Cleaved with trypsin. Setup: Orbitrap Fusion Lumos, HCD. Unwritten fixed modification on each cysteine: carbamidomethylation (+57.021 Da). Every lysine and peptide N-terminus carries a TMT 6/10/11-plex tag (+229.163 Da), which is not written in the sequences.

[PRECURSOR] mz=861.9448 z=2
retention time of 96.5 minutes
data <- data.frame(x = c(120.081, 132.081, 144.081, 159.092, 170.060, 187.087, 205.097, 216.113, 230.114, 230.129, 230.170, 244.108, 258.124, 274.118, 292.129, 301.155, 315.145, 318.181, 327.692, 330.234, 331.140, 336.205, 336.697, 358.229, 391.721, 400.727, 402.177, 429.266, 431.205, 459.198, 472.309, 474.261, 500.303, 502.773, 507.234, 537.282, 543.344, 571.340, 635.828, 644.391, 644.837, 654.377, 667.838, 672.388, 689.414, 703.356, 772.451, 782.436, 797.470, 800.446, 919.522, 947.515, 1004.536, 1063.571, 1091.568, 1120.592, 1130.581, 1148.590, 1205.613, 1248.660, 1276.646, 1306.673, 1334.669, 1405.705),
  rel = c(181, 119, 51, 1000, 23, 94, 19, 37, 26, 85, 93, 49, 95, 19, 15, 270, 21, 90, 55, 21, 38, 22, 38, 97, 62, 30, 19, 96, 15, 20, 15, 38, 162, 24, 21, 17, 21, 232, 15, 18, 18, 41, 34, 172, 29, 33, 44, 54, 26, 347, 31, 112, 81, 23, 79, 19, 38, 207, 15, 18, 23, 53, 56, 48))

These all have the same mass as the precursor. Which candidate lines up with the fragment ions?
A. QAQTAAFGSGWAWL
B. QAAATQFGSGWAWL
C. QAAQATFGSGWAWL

Option B.

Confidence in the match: 99%
Annotated peaks: 159.092 Imm-W, 800.446 b6, 301.155 internal-ATQ, 571.340 b4, 1148.590 b10, 120.081 Imm-F, 672.388 b5, 500.303 b3, 947.515 b7, 358.229 b1, 429.266 b2, 258.124 internal-WA, 230.170 intact tag, 318.181 y2, 230.129 internal-WA-CO, 1004.536 b8, 1091.568 b9, 1334.669 b11, 782.436 b6-H2O, 1306.673 a11, 244.108 internal-GW, 1405.705 b12, 772.451 a6, 654.377 b5-H2O, 1130.581 b10-H2O, 331.140 internal-SGW, 216.113 internal-GW-CO, 919.522 a7, 230.114 internal-TQ, 1063.571 a9, 315.145 internal-GWA, 543.344 a4, 330.234 a1, 205.097 internal-FG, 402.177 internal-SGWA, 1120.592 a10, 274.118 internal-FGS-H2O, 644.391 a5, 472.309 a3, 292.129 internal-FGS